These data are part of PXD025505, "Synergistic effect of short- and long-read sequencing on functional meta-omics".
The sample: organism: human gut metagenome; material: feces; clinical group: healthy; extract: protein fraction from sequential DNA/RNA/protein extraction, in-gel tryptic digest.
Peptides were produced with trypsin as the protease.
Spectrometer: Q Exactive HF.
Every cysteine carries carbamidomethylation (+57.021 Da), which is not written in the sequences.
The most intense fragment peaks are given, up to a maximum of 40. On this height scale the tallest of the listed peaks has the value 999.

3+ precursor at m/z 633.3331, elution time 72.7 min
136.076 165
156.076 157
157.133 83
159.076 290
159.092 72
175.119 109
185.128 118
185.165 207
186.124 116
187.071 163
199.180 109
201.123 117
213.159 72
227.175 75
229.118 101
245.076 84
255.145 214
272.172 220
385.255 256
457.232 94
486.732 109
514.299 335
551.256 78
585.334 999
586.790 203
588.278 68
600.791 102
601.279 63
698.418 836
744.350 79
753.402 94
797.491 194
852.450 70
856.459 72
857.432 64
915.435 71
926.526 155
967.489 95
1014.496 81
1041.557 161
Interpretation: DAGKEDKLDEVLAEIPR
P(correct): 0.99
Elemental formula: C81H136N22O30
Calculated monoisotopic mass: 1896.9793 Da
Intensity explained: 80%
Precursor neutral mass: 1896.977 Da
Stretches of unproven order: D1-A2, G3-K7
Interpreted peaks: 175.119 -> y1; 272.172 -> y2; 385.255 -> y3; 514.299 -> y4; 585.334 -> y5; 698.418 -> y6; 797.491 -> y7; 926.526 -> y8; 1041.557 -> y9; 856.459 -> y15++; 187.071 -> b2; 744.350 -> b7; 857.432 -> b8; 486.732 -> b9++; 551.256 -> b10++; 600.791 -> b11++; 255.145 -> y2-NH3; 159.076 -> a2; 157.133 -> int LA-CO; 185.128 -> int LA; 185.165 -> int VL-CO; 186.124 -> int GK; 201.123 -> int LD-CO; 213.159 -> int VL; 229.118 -> int LD; 245.076 -> int ED; 457.232 -> int LDEV